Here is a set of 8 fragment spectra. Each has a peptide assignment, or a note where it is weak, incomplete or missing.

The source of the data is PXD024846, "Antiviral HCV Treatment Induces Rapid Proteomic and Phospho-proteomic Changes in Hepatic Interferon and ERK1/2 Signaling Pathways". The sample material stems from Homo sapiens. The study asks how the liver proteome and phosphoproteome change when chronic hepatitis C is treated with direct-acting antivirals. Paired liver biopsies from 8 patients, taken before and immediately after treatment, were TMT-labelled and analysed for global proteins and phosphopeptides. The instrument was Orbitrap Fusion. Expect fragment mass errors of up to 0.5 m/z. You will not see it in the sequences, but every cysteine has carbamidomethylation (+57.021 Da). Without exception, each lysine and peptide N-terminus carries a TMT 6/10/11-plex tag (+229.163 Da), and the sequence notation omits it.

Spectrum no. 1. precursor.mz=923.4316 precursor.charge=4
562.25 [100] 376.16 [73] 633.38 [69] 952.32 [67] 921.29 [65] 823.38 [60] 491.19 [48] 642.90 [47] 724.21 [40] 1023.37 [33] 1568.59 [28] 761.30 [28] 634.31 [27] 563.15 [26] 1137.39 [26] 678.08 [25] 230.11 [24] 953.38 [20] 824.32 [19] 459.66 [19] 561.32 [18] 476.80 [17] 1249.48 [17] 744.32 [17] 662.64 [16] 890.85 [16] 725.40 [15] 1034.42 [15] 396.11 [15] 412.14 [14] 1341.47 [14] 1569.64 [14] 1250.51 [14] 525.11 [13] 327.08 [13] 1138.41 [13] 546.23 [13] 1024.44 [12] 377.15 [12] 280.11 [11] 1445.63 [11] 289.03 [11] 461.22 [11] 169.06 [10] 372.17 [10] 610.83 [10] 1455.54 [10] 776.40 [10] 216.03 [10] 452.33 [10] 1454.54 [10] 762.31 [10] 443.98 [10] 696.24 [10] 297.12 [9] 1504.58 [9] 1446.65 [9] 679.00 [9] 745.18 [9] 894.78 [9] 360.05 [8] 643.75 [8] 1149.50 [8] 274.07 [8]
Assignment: TETYVEANM[Oxidation]GLNPSS[Phospho]PNDPVTNICQAADK (80%) / TETYVEANM[Oxidation]GLNPS[Phospho]SPNDPVTNICQAADK (20%)
Identified fragments under the best match:
562.25 [100] [y3] 376.16 [73] [y1] 633.38 [69] [y4] 952.32 [67] [b6] 921.29 [65] [y6] 823.38 [60] [b5] 491.19 [48] [y2] 642.90 [47] [b9 2+] 724.21 [40] [b4] 1023.37 [33] [b7] 1568.59 [28] [b12] 761.30 [28] [y5] 634.31 [27] [y4 isotope] 563.15 [26] [y3 isotope] 1137.39 [26] [b8] 678.08 [25] [?] 230.11 [24] [?] 953.38 [20] [b6 isotope] 824.32 [19] [b5 isotope] 459.66 [19] [?] 561.32 [18] [b3] 476.80 [17] [?] 1249.48 [17] [y9] 744.32 [17] [y5-NH3] 662.64 [16] [?] 890.85 [16] [?] 725.40 [15] [b4 isotope] 1034.42 [15] [y7] 396.11 [15] [?] 412.14 [14] [?] 1341.47 [14] [b10] 1569.64 [14] [b12 isotope] 1250.51 [14] [y9 isotope] 525.11 [13] [?] 327.08 [13] [?] 1138.41 [13] [b8 isotope] 546.23 [13] [?] 1024.44 [12] [b7 isotope] 377.15 [12] [y1 isotope] 280.11 [11] [?] 1445.63 [11] [y11] 289.03 [11] [?] 461.22 [11] [y6 2+] 169.06 [10] [?] 372.17 [10] [?] 610.83 [10] [?] 1455.54 [10] [b11 isotope] 776.40 [10] [?] 216.03 [10] [?] 452.33 [10] [?] 1454.54 [10] [b11] 762.31 [10] [y5 isotope] 443.98 [10] [?] 696.24 [10] [a4] 297.12 [9] [?] 1504.58 [9] [?] 1446.65 [9] [y11 isotope] 679.00 [9] [?] 745.18 [9] [y5-NH3 isotope] 894.78 [9] [?] 360.05 [8] [?] 643.75 [8] [?] 1149.50 [8] [?] 274.07 [8] [?]

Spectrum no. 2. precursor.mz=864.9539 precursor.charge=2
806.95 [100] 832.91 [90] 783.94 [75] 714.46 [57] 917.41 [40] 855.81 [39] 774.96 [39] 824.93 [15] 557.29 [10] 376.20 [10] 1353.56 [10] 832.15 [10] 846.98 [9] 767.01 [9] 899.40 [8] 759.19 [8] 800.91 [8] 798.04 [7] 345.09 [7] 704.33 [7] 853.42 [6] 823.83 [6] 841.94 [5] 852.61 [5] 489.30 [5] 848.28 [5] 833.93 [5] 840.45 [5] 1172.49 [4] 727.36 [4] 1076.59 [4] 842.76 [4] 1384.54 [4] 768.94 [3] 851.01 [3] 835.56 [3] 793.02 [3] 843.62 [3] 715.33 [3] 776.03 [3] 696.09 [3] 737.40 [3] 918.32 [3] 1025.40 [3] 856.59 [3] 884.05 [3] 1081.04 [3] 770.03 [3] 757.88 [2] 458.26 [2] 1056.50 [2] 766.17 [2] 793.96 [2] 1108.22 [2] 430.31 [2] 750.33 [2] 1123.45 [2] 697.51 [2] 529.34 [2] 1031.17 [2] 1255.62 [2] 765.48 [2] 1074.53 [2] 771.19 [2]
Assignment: DLVM[Oxidation]GSS[Phospho]PQLK (95%)
Precursor error: -0.1 ppm | Order taken from the database: G5-S6, P8-Q9
Identified fragments:
806.95 [100] [?] 832.91 [90] [?] 783.94 [75] [?] 714.46 [57] [y4] 917.41 [40] [b7-H3PO4] 855.81 [39] [prec-H2O 2+] 774.96 [39] [?] 824.93 [15] [?] 557.29 [10] [b3] 376.20 [10] [y1] 1353.56 [10] [b10] 832.15 [10] [?] 846.98 [9] [?] 767.01 [9] [?] 899.40 [8] [?] 759.19 [8] [?] 800.91 [8] [?] 798.04 [7] [?] 345.09 [7] [b1] 704.33 [7] [b4] 853.42 [6] [?] 823.83 [6] [?] 841.94 [5] [?] 852.61 [5] [?] 489.30 [5] [y2] 848.28 [5] [b6] 833.93 [5] [?] 840.45 [5] [?] 1172.49 [4] [y8] 727.36 [4] [?] 1076.59 [4] [?] 842.76 [4] [?] 1384.54 [4] [?] 768.94 [3] [?] 851.01 [3] [?] 835.56 [3] [?] 793.02 [3] [?] 843.62 [3] [?] 715.33 [3] [y4 isotope] 776.03 [3] [?] 696.09 [3] [?] 737.40 [3] [?] 918.32 [3] [b7-H3PO4 isotope] 1025.40 [3] [y7] 856.59 [3] [?] 884.05 [3] [?] 1081.04 [3] [?] 770.03 [3] [?] 757.88 [2] [?] 458.26 [2] [b2] 1056.50 [2] [?] 766.17 [2] [?] 793.96 [2] [?] 1108.22 [2] [?] 430.31 [2] [a2] 750.33 [2] [?] 1123.45 [2] [?] 697.51 [2] [?] 529.34 [2] [a3] 1031.17 [2] [?] 1255.62 [2] [b10-H3PO4] 765.48 [2] [?] 1074.53 [2] [y8-H3PO4] 771.19 [2] [?]

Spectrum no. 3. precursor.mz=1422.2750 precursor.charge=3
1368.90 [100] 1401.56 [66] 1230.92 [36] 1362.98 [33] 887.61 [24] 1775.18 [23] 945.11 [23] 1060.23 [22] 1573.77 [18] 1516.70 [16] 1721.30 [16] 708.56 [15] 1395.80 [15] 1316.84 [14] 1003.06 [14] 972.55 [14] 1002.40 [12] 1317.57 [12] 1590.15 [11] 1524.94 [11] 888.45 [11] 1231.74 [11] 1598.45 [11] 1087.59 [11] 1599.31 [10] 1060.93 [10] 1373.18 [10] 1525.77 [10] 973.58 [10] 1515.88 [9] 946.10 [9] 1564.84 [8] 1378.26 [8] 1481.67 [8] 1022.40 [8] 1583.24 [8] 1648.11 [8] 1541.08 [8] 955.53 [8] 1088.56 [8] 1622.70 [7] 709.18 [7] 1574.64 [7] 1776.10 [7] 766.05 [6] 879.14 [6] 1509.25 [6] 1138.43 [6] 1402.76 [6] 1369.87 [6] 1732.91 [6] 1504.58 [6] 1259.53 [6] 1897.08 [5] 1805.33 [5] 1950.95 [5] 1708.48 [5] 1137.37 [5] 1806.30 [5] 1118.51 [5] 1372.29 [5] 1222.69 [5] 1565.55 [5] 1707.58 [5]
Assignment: not identified

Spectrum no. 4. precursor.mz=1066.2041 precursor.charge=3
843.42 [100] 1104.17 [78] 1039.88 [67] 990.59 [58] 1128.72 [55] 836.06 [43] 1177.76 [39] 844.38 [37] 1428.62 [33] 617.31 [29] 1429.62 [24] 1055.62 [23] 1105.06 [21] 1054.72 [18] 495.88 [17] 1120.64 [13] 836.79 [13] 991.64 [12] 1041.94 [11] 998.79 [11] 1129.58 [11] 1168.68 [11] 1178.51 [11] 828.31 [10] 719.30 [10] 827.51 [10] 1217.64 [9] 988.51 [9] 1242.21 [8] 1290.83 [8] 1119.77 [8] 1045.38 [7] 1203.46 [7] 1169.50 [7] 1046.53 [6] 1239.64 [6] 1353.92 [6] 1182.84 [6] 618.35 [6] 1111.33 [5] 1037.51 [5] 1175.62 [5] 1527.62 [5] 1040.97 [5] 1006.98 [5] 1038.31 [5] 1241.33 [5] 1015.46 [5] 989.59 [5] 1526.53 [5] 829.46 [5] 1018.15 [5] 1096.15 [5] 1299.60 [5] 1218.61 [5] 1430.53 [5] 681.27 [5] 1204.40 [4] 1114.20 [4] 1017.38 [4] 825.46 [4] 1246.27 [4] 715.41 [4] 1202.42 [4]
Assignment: unknown

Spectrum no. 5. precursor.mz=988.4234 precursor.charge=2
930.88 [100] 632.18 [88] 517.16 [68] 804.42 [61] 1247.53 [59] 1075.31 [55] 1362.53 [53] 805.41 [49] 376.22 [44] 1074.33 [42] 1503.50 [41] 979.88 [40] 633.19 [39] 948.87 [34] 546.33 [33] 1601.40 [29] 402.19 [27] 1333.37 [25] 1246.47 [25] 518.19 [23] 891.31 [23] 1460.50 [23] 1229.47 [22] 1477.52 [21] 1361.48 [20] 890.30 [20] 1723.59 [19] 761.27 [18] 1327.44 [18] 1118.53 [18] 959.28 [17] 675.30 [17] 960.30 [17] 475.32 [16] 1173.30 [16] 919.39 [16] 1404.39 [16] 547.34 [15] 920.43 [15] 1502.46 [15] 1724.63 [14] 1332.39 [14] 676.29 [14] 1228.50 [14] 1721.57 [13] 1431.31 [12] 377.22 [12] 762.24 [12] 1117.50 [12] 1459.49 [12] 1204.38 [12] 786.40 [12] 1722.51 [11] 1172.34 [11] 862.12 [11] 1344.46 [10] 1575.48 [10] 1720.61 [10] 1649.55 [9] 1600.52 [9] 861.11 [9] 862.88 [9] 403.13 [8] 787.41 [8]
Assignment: GDDDEES[Phospho]DEEAVK (99%)
Precursor error: -1.3 ppm | Order taken from the database: G1-D2
Identified fragments:
930.88 [100] [?] 632.18 [88] [b4] 517.16 [68] [b3] 804.42 [61] [y5] 1247.53 [59] [?] 1075.31 [55] [?] 1362.53 [53] [?] 805.41 [49] [?] 376.22 [44] [y1] 1074.33 [42] [b8-H3PO4] 1503.50 [41] [?] 979.88 [40] [?] 633.19 [39] [b4 isotope] 948.87 [34] [?] 546.33 [33] [y3] 1601.40 [29] [?] 402.19 [27] [b2] 1333.37 [25] [?] 1246.47 [25] [y9-H3PO4] 518.19 [23] [b3 isotope] 891.31 [23] [?] 1460.50 [23] [?] 1229.47 [22] [?] 1477.52 [21] [?] 1361.48 [20] [y10-H3PO4] 890.30 [20] [b6] 1723.59 [19] [?] 761.27 [18] [b5] 1327.44 [18] [?] 1118.53 [18] [?] 959.28 [17] [b7-H3PO4] 675.30 [17] [y4] 960.30 [17] [?] 475.32 [16] [y2] 1173.30 [16] [?] 919.39 [16] [y6] 1404.39 [16] [?] 547.34 [15] [y3 isotope] 920.43 [15] [?] 1502.46 [15] [b12-H3PO4] 1724.63 [14] [?] 1332.39 [14] [b10-H3PO4] 676.29 [14] [?] 1228.50 [14] [?] 1721.57 [13] [?] 1431.31 [12] [?] 377.22 [12] [y1 isotope] 762.24 [12] [?] 1117.50 [12] [y8-H3PO4] 1459.49 [12] [y10] 1204.38 [12] [?] 786.40 [12] [y5-H2O] 1722.51 [11] [?] 1172.34 [11] [b8] 862.12 [11] [?] 1344.46 [10] [y9] 1575.48 [10] [?] 1720.61 [10] [?] 1649.55 [9] [?] 1600.52 [9] [b12] 861.11 [9] [?] 862.88 [9] [?] 403.13 [8] [b2 isotope] 787.41 [8] [?]

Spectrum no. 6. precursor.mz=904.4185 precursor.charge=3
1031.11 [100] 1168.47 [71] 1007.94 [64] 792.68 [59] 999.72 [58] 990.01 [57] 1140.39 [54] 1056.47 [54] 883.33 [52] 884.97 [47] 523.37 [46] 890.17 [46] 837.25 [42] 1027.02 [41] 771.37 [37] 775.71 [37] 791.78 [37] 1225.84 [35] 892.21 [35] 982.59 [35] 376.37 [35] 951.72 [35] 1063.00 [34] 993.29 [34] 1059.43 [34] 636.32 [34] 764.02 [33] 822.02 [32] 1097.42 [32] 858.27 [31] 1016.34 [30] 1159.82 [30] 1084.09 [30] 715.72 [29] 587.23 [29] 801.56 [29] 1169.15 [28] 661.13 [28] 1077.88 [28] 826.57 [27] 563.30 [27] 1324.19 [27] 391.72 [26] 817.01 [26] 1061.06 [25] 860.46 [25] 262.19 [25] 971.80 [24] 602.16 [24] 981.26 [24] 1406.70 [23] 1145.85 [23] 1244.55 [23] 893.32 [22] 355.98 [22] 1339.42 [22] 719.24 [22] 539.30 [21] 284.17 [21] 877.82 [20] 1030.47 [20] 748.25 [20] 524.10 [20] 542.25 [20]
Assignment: none found

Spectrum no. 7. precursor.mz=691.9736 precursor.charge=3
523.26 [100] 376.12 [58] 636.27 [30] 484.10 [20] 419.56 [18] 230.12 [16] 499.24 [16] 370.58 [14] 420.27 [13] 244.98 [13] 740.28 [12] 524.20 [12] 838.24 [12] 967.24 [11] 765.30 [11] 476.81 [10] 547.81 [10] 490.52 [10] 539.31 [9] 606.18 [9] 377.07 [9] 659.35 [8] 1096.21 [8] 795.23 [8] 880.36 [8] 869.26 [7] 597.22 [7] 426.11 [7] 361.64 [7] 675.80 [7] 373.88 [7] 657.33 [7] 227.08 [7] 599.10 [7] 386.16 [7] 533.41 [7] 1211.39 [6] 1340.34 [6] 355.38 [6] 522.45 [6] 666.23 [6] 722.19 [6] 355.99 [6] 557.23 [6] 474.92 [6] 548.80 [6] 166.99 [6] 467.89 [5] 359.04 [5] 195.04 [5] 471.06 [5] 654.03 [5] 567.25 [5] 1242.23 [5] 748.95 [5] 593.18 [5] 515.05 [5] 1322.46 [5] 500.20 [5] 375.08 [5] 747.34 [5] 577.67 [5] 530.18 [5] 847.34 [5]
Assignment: S[Phospho]SLS[Phospho]GDEEDELFK (60%) / SS[Phospho]LS[Phospho]GDEEDELFK (40%)
Identified fragments under the best match:
523.26 [100] [y2] 376.12 [58] [y1] 636.27 [30] [y3] 484.10 [20] [b2] 419.56 [18] [b6-H3PO4 2+] 230.12 [16] [?] 499.24 [16] [b3-H3PO4] 370.58 [14] [?] 420.27 [13] [?] 244.98 [13] [?] 740.28 [12] [?] 524.20 [12] [y2 isotope] 838.24 [12] [b6-H3PO4] 967.24 [11] [b7-H3PO4] 765.30 [11] [y4] 476.81 [10] [?] 547.81 [10] [?] 490.52 [10] [?] 539.31 [9] [?] 606.18 [9] [b9-H3PO4 2+] 377.07 [9] [y1 isotope] 659.35 [8] [prec-H3PO4 3+] 1096.21 [8] [?] 795.23 [8] [?] 880.36 [8] [y5] 869.26 [7] [?] 597.22 [7] [b3] 426.11 [7] [?] 361.64 [7] [?] 675.80 [7] [?] 373.88 [7] [?] 657.33 [7] [?] 227.08 [7] [?] 599.10 [7] [?] 386.16 [7] [b2-H3PO4] 533.41 [7] [?] 1211.39 [6] [b9-H3PO4] 1340.34 [6] [b10-H3PO4] 355.38 [6] [?] 522.45 [6] [?] 666.23 [6] [b4-H3PO4] 722.19 [6] [?] 355.99 [6] [?] 557.23 [6] [?] 474.92 [6] [?] 548.80 [6] [?] 166.99 [6] [?] 467.89 [5] [?] 359.04 [5] [?] 195.04 [5] [?] 471.06 [5] [?] 654.03 [5] [?] 567.25 [5] [?] 1242.23 [5] [?] 748.95 [5] [?] 593.18 [5] [?] 515.05 [5] [?] 1322.46 [5] [?] 500.20 [5] [b3-H3PO4 isotope] 375.08 [5] [?] 747.34 [5] [?] 577.67 [5] [?] 530.18 [5] [?] 847.34 [5] [?]

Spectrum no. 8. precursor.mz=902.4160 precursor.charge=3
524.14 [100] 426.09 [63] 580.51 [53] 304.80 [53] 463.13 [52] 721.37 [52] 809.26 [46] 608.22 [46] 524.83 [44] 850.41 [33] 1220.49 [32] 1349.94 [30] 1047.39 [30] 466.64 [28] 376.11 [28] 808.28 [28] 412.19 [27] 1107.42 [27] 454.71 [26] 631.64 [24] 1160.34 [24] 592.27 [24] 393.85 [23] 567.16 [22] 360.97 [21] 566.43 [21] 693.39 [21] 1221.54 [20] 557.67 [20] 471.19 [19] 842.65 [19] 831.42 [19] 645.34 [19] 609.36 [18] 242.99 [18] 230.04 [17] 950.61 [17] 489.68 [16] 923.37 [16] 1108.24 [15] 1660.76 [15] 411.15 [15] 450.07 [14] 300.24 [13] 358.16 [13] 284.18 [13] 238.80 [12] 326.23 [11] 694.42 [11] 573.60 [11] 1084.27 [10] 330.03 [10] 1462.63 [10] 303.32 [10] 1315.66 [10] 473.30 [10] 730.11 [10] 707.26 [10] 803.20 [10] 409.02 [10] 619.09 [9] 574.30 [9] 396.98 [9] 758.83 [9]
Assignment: QLHLEGAS[Phospho]LELS[Phospho]DDDTESK (99%)
Precursor error: -1.0 ppm | Order taken from the database: Q1-L2, G6-A7, S8-D13, D15-T16
Identified fragments:
524.14 [100] [b8-H3PO4 2+] 426.09 [63] [b5 2+] 580.51 [53] [b9-H3PO4 2+] 304.80 [53] [b3 2+] 463.13 [52] [y2] 721.37 [52] [b4] 809.26 [46] [?] 608.22 [46] [b3] 524.83 [44] [?] 850.41 [33] [b5] 1220.49 [32] [y9-H3PO4] 1349.94 [30] [?] 1047.39 [30] [b8-H3PO4] 466.64 [28] [?] 376.11 [28] [y1] 808.28 [28] [y5] 412.19 [27] [?] 1107.42 [27] [y8-H3PO4] 454.71 [26] [?] 631.64 [24] [?] 1160.34 [24] [?] 592.27 [24] [y3] 393.85 [23] [?] 567.16 [22] [?] 360.97 [21] [?] 566.43 [21] [?] 693.39 [21] [y4 or a4] 1221.54 [20] [y9-H3PO4 isotope] 557.67 [20] [?] 471.19 [19] [b2] 842.65 [19] [?] 831.42 [19] [?] 645.34 [19] [b10-H3PO4 2+] 609.36 [18] [b3 isotope] 242.99 [18] [?] 230.04 [17] [?] 950.61 [17] [?] 489.68 [16] [b7 2+] 923.37 [16] [y6] 1108.24 [15] [y8-H3PO4 isotope] 1660.76 [15] [?] 411.15 [15] [?] 450.07 [14] [?] 300.24 [13] [?] 358.16 [13] [b1 or y1-H2O] 284.18 [13] [?] 238.80 [12] [?] 326.23 [11] [?] 694.42 [11] [?] 573.60 [11] [?] 1084.27 [10] [?] 330.03 [10] [a1] 1462.63 [10] [y11-H3PO4] 303.32 [10] [?] 1315.66 [10] [?] 473.30 [10] [?] 730.11 [10] [?] 707.26 [10] [?] 803.20 [10] [?] 409.02 [10] [?] 619.09 [9] [?] 574.30 [9] [y3-H2O] 396.98 [9] [?] 758.83 [9] [?]